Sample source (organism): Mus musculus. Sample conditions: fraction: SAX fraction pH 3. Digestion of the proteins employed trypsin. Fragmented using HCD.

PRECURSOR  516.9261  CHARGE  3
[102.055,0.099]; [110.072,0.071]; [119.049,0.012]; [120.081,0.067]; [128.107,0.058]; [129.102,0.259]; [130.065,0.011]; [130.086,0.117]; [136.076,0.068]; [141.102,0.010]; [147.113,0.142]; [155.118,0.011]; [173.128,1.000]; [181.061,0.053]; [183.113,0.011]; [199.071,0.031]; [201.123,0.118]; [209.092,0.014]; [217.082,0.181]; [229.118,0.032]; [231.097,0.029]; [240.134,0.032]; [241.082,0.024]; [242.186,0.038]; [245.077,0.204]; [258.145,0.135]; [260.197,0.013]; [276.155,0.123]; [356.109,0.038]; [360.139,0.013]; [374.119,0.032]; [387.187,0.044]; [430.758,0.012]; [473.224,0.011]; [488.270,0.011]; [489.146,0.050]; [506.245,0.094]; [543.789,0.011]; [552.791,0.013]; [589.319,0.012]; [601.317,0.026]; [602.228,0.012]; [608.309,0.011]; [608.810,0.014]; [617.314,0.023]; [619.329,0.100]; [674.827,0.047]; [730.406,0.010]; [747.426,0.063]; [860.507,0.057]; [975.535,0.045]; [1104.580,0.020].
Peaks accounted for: 147.113 (y1 +K), 276.155 (y2 +E), 506.245 (y4 +TE), 619.329 (y5 +I), 747.426 (y6 +K), 860.507 (y7 +L), 430.758 (y7++), 975.535 (y8 +D), 488.270 (y8++), 1104.580 (y9 +E), 552.791 (y9++), 617.314 (y10++ +E), 674.827 (y11++ +D), 201.123 (b2 +SL), 129.102 (y1-H2O), 130.086 (y1-NH3), 258.145 (y2-H2O), 387.187 (y3-H2O), 601.317 (y5-H2O), 543.789 (y9-H2O++), 608.309 (y10-H2O++), 183.113 (b2-H2O), 173.128 (a2), 217.082 (internal-DE-CO), 229.118 (internal-LD), 231.097 (internal-TE), 242.186 (internal-LK), 245.077 (internal-DE), 356.109 (internal-DEE-H2O), 360.139 (internal-TEE), 374.119 (internal-DEE), 473.224 (internal-ITEE), 489.146 (internal-DEED), 102.055 (E immonium), 608.810 (y10-H2O++ 13C)
Best hit: SLDEEDLKITEEK - firm
Modifications: none | Mass error: -0.1 ppm | Explained intensity: 86% | Bond coverage: 10 of 12 | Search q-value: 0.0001 | Organism: Mus musculus